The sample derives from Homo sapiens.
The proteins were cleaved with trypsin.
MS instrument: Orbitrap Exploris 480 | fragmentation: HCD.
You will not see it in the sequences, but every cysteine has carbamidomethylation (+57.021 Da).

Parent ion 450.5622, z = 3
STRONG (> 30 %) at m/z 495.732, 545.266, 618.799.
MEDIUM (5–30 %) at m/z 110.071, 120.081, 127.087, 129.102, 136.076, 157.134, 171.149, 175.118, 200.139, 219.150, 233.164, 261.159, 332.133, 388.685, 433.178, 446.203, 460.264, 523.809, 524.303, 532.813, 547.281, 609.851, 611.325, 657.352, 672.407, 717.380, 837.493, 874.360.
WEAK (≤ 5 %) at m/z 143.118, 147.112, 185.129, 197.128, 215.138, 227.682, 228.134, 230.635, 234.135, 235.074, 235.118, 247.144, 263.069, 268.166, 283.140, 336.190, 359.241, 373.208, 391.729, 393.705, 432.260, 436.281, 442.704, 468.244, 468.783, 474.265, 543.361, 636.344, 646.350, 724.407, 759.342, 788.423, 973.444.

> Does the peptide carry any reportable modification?
No, none.

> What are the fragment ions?
| m/z | ion |
|---|---|
| 120.08 | F immonium |
| 175.12 | y1+ |
| 219.15 | int(FV-CO) |
| 230.64 | y3++ |
| 233.16 | a2+ |
| 247.14 | int(FV) |
| 261.16 | b2+ |
| 388.69 | y6++ |
| 460.26 | y3+ |
| 495.73 | y8++ |
| 545.27 | y9++ |
| 618.80 | y10++ |
| 759.34 | y6-NH3+ |
| 874.36 | y7-NH3+ |

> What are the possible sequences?
IFVVDSNDRER [confident, 99%]

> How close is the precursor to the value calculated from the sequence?
The deviation from the calculated m/z of 450.5651 is -6.5 ppm.

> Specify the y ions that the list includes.
y1, y3, y6, y8, y9 and y10.